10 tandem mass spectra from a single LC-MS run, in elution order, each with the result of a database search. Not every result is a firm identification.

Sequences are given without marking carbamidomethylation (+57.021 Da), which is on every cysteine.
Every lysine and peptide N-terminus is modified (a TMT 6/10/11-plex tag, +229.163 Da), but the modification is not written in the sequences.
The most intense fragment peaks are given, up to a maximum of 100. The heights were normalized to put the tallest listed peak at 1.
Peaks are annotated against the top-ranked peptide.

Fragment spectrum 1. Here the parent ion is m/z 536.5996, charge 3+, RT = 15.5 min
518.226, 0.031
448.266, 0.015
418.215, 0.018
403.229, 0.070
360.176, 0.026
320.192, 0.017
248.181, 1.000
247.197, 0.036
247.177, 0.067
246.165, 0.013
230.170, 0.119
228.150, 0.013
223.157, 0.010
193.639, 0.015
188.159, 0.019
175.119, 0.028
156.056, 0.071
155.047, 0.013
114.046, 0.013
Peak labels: 175.12 = y1+; 193.64 = b1++; 228.15 = b2-H3PO4++; 360.18 = b4-H3PO4++; 230.17 = tag ion
Match: RS[+79.9663]PS[+79.9663]PAPPPRR with an M+1 precursor (confidence 80%); else another sequence or form (confidence 20%)

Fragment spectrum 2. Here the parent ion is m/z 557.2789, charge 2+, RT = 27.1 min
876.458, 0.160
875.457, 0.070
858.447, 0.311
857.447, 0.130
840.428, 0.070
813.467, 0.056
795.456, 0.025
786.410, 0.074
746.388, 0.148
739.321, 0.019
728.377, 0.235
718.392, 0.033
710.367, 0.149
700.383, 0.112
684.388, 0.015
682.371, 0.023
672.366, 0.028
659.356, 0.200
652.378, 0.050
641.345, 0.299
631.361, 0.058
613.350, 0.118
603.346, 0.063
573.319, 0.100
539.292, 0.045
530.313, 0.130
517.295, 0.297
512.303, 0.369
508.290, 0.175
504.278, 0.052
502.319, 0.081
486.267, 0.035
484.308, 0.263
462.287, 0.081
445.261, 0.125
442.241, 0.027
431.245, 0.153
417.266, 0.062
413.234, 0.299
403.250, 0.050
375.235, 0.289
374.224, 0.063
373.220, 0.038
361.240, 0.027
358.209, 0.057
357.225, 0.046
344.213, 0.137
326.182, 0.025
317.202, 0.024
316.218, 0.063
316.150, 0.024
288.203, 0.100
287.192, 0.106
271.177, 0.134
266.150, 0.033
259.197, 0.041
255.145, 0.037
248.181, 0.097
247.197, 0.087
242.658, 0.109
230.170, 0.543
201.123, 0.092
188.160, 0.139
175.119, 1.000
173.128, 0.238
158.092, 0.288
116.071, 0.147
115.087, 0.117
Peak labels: 175.12 = y1+; 288.20 = y2+; 375.24 = y3+; 504.28 = y4+; 603.35 = y5+; 287.19 = b1+; 344.21 = b2+; 739.32 = b5+; 158.09 = y1-NH3+; 271.18 = y2-NH3+; 357.23 = y3-H2O+; 358.21 = y3-NH3+; 486.27 = y4-H2O+; 672.37 = y6-H3PO4+; 413.23 = b3-H3PO4+; 512.30 = b4-H3PO4+; 641.35 = b5-H3PO4+; 728.38 = b6-H3PO4+; 259.20 = a1+; 316.22 = a2+; 508.29 = parent-H3PO4++; 173.13 = internal SL-CO; 201.12 = internal SL; 316.15 = internal VES; 230.17 = tag ion
Match: GGS[+79.9663]VESLR (confidence 99%)
Backbone bonds with an ion: 7 of 7

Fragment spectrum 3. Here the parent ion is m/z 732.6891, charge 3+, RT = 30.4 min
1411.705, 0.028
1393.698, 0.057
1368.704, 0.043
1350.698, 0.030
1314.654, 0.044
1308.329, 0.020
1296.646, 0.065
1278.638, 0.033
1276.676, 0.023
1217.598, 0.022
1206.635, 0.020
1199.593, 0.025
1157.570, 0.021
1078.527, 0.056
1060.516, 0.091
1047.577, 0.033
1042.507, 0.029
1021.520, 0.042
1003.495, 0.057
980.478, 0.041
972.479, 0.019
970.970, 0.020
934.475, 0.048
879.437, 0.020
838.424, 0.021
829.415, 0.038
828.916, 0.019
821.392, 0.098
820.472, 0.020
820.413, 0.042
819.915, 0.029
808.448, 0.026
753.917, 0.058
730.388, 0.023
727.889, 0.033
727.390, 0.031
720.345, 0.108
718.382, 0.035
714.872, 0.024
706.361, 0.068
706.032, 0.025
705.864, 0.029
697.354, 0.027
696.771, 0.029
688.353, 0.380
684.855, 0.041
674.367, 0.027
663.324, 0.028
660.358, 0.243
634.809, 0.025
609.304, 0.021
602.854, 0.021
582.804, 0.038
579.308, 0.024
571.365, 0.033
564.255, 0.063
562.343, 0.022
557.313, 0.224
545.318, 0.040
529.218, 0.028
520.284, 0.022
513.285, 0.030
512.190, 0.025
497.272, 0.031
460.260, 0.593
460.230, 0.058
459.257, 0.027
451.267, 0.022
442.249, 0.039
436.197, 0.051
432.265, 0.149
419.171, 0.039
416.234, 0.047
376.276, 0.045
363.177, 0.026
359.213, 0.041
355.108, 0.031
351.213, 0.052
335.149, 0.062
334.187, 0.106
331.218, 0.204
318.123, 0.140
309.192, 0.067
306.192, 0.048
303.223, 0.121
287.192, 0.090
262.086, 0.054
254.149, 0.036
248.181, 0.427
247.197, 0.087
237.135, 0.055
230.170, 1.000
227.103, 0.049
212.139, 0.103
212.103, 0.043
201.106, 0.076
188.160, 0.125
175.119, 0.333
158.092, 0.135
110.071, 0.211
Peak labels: 175.12 = y1+; 335.15 = y2+; 436.20 = y3+; 564.26 = y4+; 663.32 = y5+; 720.35 = y6+; 821.39 = y7+; 934.48 = y8+; 331.22 = b1+; 460.26 = b2+; 557.31 = b3+; 688.35 = b4+; 158.09 = y1-NH3+; 318.12 = y2-NH3+; 419.17 = y3-NH3+; 1003.50 = y9-H3PO4+; 1060.52 = y10-H3PO4+; 705.86 = y13-H3PO4++; 819.92 = y15-H3PO4++; 442.25 = b2-H2O+; 582.80 = b9-H3PO4++; 718.38 = b12-H3PO4++; 303.22 = a1+; 432.27 = a2+; 660.36 = a4+; 227.10 = internal EP; 262.09 = internal TC; 351.21 = internal PPR; 579.31 = internal PMPPR; 230.17 = tag ion; 820.41 = y15-H3PO4++ isotope
Match: TEPMPPRGS[+79.9663]LTGVQTCR (confidence 99%)
Backbone bonds with an ion: 12 of 16

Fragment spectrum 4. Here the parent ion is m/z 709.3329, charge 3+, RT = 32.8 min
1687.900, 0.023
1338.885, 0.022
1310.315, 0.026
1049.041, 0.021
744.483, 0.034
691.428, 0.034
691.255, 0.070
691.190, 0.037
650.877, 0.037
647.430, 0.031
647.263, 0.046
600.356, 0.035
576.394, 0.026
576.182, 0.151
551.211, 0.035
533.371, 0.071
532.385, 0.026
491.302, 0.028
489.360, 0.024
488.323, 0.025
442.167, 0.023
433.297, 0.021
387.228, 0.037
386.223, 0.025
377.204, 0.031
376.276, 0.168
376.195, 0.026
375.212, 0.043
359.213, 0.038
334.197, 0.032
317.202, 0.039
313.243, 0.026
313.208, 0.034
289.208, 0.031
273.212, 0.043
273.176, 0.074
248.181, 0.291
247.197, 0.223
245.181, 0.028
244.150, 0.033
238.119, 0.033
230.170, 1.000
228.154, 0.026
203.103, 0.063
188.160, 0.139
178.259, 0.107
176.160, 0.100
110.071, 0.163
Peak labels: 376.28 = y1+; 489.36 = y2+; 245.18 = y2++; 576.39 = y3+; 647.43 = y4+; 744.48 = y5+; 317.20 = b1+; 289.21 = a1+; 230.17 = tag ion
Match: STSM[+15.9949]DSGSSES[+79.9663]PASLK with an M+1 precursor (confidence 30%); else STSM[+15.9949]DS[+79.9663]GSSESPASLK with an M+1 precursor (confidence 15%); else STSM[+15.9949]DSGSS[+79.9663]ESPASLK with an M+1 precursor (confidence 10%); else STSM[+15.9949]DSGS[+79.9663]SESPASLK with an M+1 precursor (confidence 10%); else another sequence or form (confidence 35%)

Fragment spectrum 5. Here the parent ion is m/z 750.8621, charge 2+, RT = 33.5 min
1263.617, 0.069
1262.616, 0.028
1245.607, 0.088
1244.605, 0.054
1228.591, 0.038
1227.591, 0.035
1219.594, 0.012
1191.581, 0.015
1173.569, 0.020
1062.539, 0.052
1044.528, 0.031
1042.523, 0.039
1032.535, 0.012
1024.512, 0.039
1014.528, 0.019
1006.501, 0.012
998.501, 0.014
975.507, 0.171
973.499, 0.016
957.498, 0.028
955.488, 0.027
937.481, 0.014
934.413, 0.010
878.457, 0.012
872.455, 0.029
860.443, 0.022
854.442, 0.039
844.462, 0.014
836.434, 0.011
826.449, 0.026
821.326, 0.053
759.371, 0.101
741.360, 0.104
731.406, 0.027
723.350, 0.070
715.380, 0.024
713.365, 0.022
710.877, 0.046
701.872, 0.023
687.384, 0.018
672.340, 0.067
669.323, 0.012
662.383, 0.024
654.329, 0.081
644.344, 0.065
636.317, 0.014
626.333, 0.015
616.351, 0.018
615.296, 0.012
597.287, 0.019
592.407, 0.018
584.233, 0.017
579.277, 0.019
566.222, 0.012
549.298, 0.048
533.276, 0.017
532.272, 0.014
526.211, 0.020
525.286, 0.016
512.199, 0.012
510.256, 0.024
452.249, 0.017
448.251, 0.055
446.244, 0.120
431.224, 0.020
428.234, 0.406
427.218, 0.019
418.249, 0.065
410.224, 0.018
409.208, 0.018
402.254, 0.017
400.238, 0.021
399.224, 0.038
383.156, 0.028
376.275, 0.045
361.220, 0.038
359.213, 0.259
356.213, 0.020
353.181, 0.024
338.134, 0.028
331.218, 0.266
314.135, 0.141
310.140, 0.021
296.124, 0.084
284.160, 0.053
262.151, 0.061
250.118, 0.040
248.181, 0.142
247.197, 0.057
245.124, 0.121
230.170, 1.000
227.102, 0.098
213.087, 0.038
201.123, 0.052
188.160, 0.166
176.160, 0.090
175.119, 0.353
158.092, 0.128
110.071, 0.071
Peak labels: 175.12 = y1+; 262.15 = y2+; 361.22 = y3+; 448.25 = y4+; 549.30 = y5+; 662.38 = y6+; 878.46 = y8+; 975.51 = y9+; 359.21 = b1+; 526.21 = b2+; 158.09 = y1-NH3+; 245.12 = y2-NH3+; 431.22 = y4-NH3+; 532.27 = y5-NH3+; 731.41 = y7-H2O+; 860.44 = y8-H2O+; 957.50 = y9-H2O+; 1044.53 = y10-H3PO4+; 428.23 = b2-H3PO4+; 525.29 = b3-H3PO4+; 654.33 = b4-H3PO4+; 741.36 = b5-H3PO4+; 821.33 = b5-H2O+; 854.44 = b6-H3PO4+; 934.41 = b6-H2O+; 955.49 = b7-H3PO4+; 1042.52 = b8-H3PO4+; 331.22 = a1+; 701.87 = parent-H3PO4++; 296.12 = internal PES-H2O; 314.14 = internal PES; 427.22 = internal PESL; 615.30 = internal PESLTS; 230.17 = tag ion
Match: ES[+79.9663]PESLTSVSR (confidence 99%)
Backbone bonds with an ion: 9 of 10

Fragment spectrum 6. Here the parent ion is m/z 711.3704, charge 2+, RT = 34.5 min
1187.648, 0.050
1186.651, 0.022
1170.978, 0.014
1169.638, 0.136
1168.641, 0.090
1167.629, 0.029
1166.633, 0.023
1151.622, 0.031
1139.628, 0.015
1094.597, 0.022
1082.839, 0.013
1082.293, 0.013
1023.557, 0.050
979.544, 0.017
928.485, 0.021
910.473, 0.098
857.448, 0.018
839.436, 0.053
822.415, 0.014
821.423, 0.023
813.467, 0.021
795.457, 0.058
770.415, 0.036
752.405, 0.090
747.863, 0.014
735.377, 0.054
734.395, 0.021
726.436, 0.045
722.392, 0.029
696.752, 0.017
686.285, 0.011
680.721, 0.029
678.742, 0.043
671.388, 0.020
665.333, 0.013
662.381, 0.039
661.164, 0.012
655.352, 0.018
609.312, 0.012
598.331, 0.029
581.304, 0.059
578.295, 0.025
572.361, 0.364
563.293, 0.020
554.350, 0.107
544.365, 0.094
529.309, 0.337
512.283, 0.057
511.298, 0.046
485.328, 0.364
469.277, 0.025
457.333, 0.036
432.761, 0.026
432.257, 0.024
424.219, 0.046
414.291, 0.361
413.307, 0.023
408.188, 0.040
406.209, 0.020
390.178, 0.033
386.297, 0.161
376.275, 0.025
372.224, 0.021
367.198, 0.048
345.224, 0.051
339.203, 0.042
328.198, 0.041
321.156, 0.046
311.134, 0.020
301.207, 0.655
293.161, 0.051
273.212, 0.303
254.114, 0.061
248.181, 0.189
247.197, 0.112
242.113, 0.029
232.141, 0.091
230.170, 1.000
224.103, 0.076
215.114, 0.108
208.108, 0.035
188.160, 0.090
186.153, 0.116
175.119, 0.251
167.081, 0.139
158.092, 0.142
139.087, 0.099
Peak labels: 175.12 = y1+; 232.14 = y2+; 345.22 = y3+; 432.26 = y4+; 529.31 = y5+; 301.21 = b1+; 414.29 = b2+; 485.33 = b3+; 572.36 = b4+; 726.44 = b6+; 158.09 = y1-NH3+; 215.11 = y2-NH3+; 328.20 = y3-NH3+; 511.30 = y5-H2O+; 512.28 = y5-NH3+; 598.33 = y6-H3PO4+; 655.35 = y7-H3PO4+; 752.41 = y8-H3PO4+; 839.44 = y9-H3PO4+; 910.47 = y10-H3PO4+; 1023.56 = y11-H3PO4+; 554.35 = b4-H2O+; 795.46 = b7-H3PO4+; 979.54 = b9-H3PO4+; 273.21 = a1+; 386.30 = a2+; 457.33 = a3+; 544.37 = a4+; 662.38 = parent-H3PO4++; 224.10 = internal SPG-H2O; 242.11 = internal SPG; 230.17 = tag ion
Match: AIASPGS[+79.9663]PSLGR (confidence 98%)
Backbone bonds with an ion: 10 of 11

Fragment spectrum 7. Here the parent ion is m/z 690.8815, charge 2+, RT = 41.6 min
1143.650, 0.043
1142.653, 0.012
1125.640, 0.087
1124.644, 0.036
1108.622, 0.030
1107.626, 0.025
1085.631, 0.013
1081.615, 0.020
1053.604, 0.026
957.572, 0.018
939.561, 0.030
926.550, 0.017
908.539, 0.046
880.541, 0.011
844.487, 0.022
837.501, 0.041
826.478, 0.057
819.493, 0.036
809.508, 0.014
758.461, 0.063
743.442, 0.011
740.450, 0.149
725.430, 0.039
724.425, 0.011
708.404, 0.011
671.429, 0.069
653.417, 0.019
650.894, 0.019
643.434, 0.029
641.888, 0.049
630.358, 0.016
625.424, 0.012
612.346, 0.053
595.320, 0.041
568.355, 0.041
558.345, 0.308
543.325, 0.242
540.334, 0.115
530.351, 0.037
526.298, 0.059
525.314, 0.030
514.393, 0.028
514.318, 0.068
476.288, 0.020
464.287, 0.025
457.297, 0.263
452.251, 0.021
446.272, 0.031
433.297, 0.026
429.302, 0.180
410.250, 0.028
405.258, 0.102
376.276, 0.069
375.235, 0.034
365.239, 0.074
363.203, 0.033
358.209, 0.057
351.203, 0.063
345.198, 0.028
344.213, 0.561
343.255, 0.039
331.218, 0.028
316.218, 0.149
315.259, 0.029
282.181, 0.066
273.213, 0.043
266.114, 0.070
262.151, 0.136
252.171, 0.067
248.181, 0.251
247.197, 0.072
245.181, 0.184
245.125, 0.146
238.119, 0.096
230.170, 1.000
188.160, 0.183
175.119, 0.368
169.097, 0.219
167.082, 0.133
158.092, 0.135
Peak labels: 175.12 = y1+; 262.15 = y2+; 375.24 = y3+; 446.27 = y4+; 543.33 = y5+; 344.21 = b1+; 457.30 = b2+; 558.35 = b3+; 671.43 = b4+; 158.09 = y1-NH3+; 245.13 = y2-NH3+; 358.21 = y3-NH3+; 525.31 = y5-H2O+; 526.30 = y5-NH3+; 612.35 = y6-H3PO4+; 725.43 = y7-H3PO4+; 826.48 = y8-H3PO4+; 939.56 = y9-H3PO4+; 540.33 = b3-H2O+; 653.42 = b4-H2O+; 740.45 = b5-H3PO4+; 837.50 = b6-H3PO4+; 908.54 = b7-H3PO4+; 316.22 = a1+; 429.30 = a2+; 530.35 = a3+; 643.43 = a4+; 641.89 = parent-H3PO4++; 169.10 = internal PA; 282.18 = internal PAI; 230.17 = tag ion
Match: NITLS[+79.9663]PAISR (confidence 90%)
Backbone bonds with an ion: 9 of 9

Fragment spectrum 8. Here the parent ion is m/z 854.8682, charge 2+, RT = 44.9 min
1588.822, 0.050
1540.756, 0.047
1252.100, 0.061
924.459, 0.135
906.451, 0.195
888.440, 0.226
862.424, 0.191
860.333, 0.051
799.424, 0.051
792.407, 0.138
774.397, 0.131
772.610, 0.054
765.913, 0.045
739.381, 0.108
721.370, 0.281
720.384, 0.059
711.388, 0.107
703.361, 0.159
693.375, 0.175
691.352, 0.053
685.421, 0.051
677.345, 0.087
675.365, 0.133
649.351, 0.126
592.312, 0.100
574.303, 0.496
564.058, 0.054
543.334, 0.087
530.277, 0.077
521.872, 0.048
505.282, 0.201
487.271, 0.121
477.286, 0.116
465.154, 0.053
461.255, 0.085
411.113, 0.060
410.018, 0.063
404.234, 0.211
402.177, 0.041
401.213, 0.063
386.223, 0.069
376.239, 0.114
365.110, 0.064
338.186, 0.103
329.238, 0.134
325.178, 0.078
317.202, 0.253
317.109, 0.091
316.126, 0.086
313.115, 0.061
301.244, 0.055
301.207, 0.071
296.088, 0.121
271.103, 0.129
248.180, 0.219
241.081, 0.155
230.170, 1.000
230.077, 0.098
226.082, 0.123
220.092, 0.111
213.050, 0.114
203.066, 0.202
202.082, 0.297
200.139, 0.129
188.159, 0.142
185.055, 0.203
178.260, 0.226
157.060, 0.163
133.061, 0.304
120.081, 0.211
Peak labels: 133.06 = y1+; 317.20 = b1+; 404.23 = b2+; 505.28 = b3+; 592.31 = b4+; 739.38 = b5+; 924.46 = b7+; 202.08 = y2-H3PO4+; 316.13 = y3-H3PO4+; 386.22 = b2-H2O+; 487.27 = b3-H2O+; 574.30 = b4-H2O+; 721.37 = b5-H2O+; 792.41 = b6-H2O+; 906.45 = b7-H2O+; 376.24 = a2+; 477.29 = a3+; 711.39 = a5+; 120.08 = immonium F; 230.17 = tag ion
Match: SSTSFANIQENS[+79.9663]N with an M+1 precursor (confidence 90%)
Backbone bonds with an ion: 7 of 12

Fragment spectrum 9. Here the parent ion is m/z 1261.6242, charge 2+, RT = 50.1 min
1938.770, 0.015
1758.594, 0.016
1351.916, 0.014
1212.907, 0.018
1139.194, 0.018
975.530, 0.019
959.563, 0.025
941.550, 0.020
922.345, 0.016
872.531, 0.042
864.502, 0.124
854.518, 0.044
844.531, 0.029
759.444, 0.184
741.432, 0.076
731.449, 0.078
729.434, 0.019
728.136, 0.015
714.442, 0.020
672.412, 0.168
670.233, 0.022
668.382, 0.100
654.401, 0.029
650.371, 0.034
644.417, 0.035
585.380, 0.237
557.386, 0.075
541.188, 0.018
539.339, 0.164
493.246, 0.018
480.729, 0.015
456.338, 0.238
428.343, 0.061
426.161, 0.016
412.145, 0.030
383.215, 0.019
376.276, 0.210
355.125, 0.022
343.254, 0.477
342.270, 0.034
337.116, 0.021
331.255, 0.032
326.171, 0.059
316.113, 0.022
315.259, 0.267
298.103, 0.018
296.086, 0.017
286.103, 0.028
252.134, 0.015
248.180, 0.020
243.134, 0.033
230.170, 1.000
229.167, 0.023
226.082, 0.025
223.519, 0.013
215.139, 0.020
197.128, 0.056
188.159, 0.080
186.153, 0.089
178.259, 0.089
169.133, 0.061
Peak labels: 376.28 = y1+; 539.34 = y2+; 668.38 = y3+; 864.50 = y5+; 343.25 = b1+; 456.34 = b2+; 585.38 = b3+; 672.41 = b4+; 759.44 = b5+; 872.53 = b6+; 959.56 = b7+; 650.37 = y3-H2O+; 975.53 = y6-H2O+; 654.40 = b4-H2O+; 741.43 = b5-H2O+; 854.52 = b6-H2O+; 941.55 = b7-H2O+; 315.26 = a1+; 428.34 = a2+; 557.39 = a3+; 644.42 = a4+; 731.45 = a5+; 844.53 = a6+; 169.13 = internal PV-CO; 197.13 = internal PV; 215.14 = internal LE-CO; 243.13 = internal LE; 298.10 = internal EGE-H2O; 316.11 = internal EGE; 326.17 = internal EPV; 230.17 = tag ion
Match: LLESSLSS[+79.9663]SEGEEPVEYK with an M+1 precursor (confidence 55%); else LLESSLSSS[+79.9663]EGEEPVEYK with an M+1 precursor (confidence 40%)

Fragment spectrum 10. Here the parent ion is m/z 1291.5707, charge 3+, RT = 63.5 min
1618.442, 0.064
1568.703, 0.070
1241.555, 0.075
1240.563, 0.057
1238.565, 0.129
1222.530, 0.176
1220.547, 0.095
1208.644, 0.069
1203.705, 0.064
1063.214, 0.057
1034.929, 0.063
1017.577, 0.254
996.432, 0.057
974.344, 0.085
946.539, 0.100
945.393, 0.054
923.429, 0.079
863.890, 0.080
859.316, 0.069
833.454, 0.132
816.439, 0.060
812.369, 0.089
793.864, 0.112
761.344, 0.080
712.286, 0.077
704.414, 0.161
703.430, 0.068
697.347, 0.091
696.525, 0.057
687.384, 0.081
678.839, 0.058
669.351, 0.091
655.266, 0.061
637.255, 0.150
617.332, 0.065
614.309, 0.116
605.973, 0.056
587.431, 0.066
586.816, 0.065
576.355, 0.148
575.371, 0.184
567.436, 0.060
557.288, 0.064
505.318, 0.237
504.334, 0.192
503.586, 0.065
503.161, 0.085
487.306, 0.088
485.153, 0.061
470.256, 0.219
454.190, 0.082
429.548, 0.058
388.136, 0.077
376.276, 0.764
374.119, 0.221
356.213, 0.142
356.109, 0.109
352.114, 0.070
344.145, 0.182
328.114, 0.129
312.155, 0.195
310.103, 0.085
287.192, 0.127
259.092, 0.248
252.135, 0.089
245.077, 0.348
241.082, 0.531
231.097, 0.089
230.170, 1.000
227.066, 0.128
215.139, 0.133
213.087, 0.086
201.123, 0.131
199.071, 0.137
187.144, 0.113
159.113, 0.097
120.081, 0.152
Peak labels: 376.28 = y1+; 505.32 = y2+; 576.36 = y3+; 704.41 = y4+; 833.45 = y5+; 946.54 = y6+; 1017.58 = y7+; 287.19 = b1+; 454.19 = b2+; 655.27 = b4+; 712.29 = b5+; 859.32 = b6+; 974.34 = b7+; 487.31 = y2-H2O+; 687.38 = y4-NH3+; 356.21 = b2-H3PO4+; 470.26 = b3-H3PO4+; 557.29 = b4-H3PO4+; 637.26 = b4-H2O+; 614.31 = b5-H3PO4+; 761.34 = b6-H3PO4+; 344.15 = internal VED; 356.11 = internal EDE-H2O; 374.12 = internal EDE; 388.14 = internal EEE; 503.16 = internal EDEE; 230.17 = tag ion
Match: GS[+79.9663]NSGM[+15.9949]DS[+79.9663]NIDLTIVEDEEEESVALEQAQ[+0.9840]K (confidence 80%); else GS[+79.9663]NSGM[+15.9949]DS[+79.9663]NIDLTIVEDEEEESVALEQ[+0.9840]AQK (confidence 10%)

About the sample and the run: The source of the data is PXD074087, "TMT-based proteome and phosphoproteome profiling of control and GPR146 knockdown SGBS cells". Species of origin: Homo sapiens. The sample: strain: SGBS; material: preadipocyte cells; extract: TiO2-enriched phosphopeptides; multiplexed conditions: control and GPR146 knockdown, 3 replicates each. The peptides come from proteins digested with trypsin. Instrument: Orbitrap Fusion Lumos (fragmentation by HCD).